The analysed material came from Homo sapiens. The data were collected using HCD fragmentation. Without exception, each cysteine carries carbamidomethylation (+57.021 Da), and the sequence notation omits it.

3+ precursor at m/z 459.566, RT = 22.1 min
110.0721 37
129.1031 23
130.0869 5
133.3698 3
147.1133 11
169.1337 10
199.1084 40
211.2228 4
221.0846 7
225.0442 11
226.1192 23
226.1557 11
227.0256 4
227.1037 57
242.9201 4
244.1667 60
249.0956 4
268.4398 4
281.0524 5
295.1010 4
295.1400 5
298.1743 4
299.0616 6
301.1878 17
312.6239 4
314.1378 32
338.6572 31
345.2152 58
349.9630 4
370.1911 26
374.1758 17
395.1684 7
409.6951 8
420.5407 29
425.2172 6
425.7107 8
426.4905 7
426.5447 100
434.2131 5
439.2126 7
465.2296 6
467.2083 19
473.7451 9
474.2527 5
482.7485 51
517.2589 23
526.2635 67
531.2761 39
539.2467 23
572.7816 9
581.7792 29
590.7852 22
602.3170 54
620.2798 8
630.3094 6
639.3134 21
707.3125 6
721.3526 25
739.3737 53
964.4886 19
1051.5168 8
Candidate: VPESPQHAADTPK, 0.99
Molecular formula: C59H93N17O21 | Theoretical neutral mass: 1375.6732 Da | Bonds covered: 10 of 12 | Taxon: Homo sapiens | Neutral mass: 1375.676 Da | Order not fixed by the main ion series: P5-Q6, A9-D10
Assigned peaks: y12(3+) 426.5447, y10(2+) 526.2635, y2 244.1667, y3 345.2152, int(PE) 227.1037, y6 602.3170, y7 739.3737, y9(2+) 482.7485, int(TP) 199.1084, y5 531.2761, imm. H 110.0721, int(PES) 314.1378, y11-H2O(2+) 581.7792, y7(2+) 370.1911, y1-H2O 129.1031, int(PQ) 226.1192, int(PESPQ) 539.2467, y10-H2O(2+) 517.2589, y11(2+) 590.7852, y12(2+) 639.3134, y9 964.4886, y1 147.1133, y2-H2O 226.1557, a2 169.1337, y9-H2O(2+) 473.7451, y8-NH3(2+) 425.7107, int(PQHAAD) 620.2798, y10 1051.5168, int(HAAD) 395.1684, y8-H2O(2+) 425.2172, y12-H2O(2+) 630.3094, y1-NH3 130.0869, int(PQHA) 434.2131, a3 298.1743